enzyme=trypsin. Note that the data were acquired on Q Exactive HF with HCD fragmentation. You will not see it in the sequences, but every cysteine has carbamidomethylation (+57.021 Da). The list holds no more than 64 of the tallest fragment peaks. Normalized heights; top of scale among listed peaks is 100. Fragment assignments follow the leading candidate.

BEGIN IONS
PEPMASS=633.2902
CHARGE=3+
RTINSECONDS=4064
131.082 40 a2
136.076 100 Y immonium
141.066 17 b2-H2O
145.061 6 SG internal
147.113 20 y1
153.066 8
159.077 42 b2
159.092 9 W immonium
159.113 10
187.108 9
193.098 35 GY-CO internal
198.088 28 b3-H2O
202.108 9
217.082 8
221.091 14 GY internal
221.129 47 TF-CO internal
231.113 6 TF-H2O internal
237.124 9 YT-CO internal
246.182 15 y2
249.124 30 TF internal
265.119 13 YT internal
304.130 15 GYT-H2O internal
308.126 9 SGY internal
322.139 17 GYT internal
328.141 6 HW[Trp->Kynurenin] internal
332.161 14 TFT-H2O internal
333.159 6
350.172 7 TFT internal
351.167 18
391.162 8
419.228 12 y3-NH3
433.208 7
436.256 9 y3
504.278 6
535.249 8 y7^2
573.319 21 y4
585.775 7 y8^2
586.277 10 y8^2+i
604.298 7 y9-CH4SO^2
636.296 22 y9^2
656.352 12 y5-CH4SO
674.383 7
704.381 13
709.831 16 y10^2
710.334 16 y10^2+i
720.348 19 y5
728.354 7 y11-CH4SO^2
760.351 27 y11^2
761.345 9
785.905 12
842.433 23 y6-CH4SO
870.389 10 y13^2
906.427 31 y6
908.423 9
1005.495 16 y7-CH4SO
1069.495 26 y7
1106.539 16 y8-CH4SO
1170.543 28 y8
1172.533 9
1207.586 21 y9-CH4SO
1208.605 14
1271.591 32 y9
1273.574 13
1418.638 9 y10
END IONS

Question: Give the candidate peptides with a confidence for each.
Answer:
#1 ASGYTFTTYWM[Oxidation]HW[Trp->Kynurenin]VK (high, 90%)

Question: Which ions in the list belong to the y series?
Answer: y1, y2, y3, y4, y5, y6, y7, y8, y9, y10, y11 and y13.

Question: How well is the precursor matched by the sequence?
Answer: That is an error of -0.9 ppm, since the calculated m/z is 633.2908.